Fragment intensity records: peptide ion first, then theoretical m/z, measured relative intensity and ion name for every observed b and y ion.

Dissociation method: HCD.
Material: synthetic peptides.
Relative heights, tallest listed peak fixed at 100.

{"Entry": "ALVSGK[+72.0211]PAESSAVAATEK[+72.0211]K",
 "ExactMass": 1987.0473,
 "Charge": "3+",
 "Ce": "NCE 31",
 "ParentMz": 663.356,
 "mz": [147.113, 185.128, 284.197, 289.163, 347.229, 360.200, 363.213, 371.229, 398.732, 428.250, 445.253, 463.253, 476.271, 532.285, 577.319, 585.804, 628.366, 648.356, 680.851, 719.393, 725.419, 780.909, 796.456, 818.462, 889.499, 925.499, 976.531, 1012.531, 1063.563, 1099.563, 1170.600, 1192.606, 1263.643, 1360.695],
 "intensity": [48, 96, 36, 2, 67, 6, 6, 51, 1, 5, 3, 12, 29, 20, 80, 4, 65, 59, 27, 100, 1, 3, 8, 26, 20, 23, 18, 9, 27, 3, 13, 5, 2, 29],
 "ann": ["y1", "b2", "b3", "y4^2", "y2", "y6^2", "b7^2", "b4", "b8^2", "b5", "y8^2", "b9^2", "y3", "y10^2", "y4", "b12^2", "b6", "y5", "y13^2", "y6", "b7", "y14^2", "b8", "y7", "y8", "b9", "y9", "b10", "y10", "b11", "b12", "y11", "y12", "y13"]}

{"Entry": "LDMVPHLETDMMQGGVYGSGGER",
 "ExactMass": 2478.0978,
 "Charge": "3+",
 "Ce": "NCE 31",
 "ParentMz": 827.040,
 "mz": [175.119, 229.118, 304.162, 360.159, 363.164, 418.204, 441.209, 459.227, 468.236, 505.237, 533.749, 556.280, 562.258, 576.274, 599.269, 641.794, 722.303, 725.321, 771.344, 772.827, 799.854, 806.423, 824.390, 828.365, 881.411, 935.466, 938.433, 962.420, 1010.946, 1066.491, 1151.540, 1183.514, 1197.532, 1282.581, 1413.621, 1544.647, 1655.723, 1786.773],
 "intensity": [18, 57, 1, 17, 2, 10, 5, 9, 6, 10, 2, 2, 75, 9, 1, 6, 1, 100, 4, 2, 2, 9, 25, 7, 38, 7, 84, 1, 3, 21, 22, 1, 7, 22, 8, 2, 2, 1],
 "ann": ["y1", "b2", "y2", "b3", "y7^2", "y4", "y9^2", "b4", "b8^2", "y5", "y11^2", "b5", "y6", "b10^2", "y12^2", "b11^2", "y14^2", "y7", "b13^2", "y15^2", "b14^2", "b7", "y8", "b15^2", "y9", "b8", "y10", "y18^2", "y19^2", "y11", "b10", "y22^2", "y12", "b11", "b12", "y15", "b15", "y17"]}

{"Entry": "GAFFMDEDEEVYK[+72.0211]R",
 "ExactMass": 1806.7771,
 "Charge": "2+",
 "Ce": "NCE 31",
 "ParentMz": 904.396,
 "mz": [129.066, 175.119, 276.134, 375.235, 423.203, 538.298, 570.264, 637.367, 669.270, 766.409, 766.832, 817.340, 840.367, 895.452, 913.340, 1010.479, 1042.382, 1139.521, 1171.425, 1254.548, 1385.589, 1532.657, 1679.726],
 "intensity": [10, 49, 95, 24, 17, 51, 1, 31, 1, 27, 2, 1, 2, 33, 1, 46, 1, 40, 1, 100, 72, 21, 1],
 "ann": ["b2", "y1", "b3", "y2", "b4", "y3", "y8^2", "y4", "b6", "y5", "y11^2", "b13^2", "y12^2", "y6", "b8", "y7", "b9", "y8", "b10", "y9", "y10", "y11", "y12"]}

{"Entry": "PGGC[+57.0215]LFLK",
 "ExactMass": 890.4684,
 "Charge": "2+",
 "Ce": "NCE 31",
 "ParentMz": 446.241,
 "mz": [147.113, 155.081, 212.103, 260.197, 372.134, 397.715, 407.265, 485.218, 520.349, 632.286, 737.401, 745.370, 794.423],
 "intensity": [57, 16, 12, 22, 11, 1, 11, 25, 8, 24, 15, 4, 100],
 "ann": ["y1", "b2", "b3", "y2", "b4", "y7^2", "y3", "b5", "y4", "b6", "y6", "b7", "y7"]}

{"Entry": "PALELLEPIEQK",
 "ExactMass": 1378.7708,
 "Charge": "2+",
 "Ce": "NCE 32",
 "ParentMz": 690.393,
 "mz": [147.113, 169.097, 275.171, 282.181, 404.214, 411.224, 517.298, 524.308, 606.348, 614.351, 637.392, 641.866, 743.393, 766.435, 856.477, 863.487, 969.562, 976.571, 1098.604, 1105.614, 1211.688, 1233.672, 1282.725],
 "intensity": [12, 100, 20, 43, 12, 50, 4, 26, 2, 82, 9, 1, 26, 18, 32, 2, 28, 2, 23, 2, 21, 1, 11],
 "ann": ["y1", "b2", "y2", "b3", "y3", "b4", "y4", "b5", "y10^2", "y5", "b6", "y11^2", "y6", "b7", "y7", "b8", "y8", "b9", "y9", "b10", "y10", "b11", "y11"]}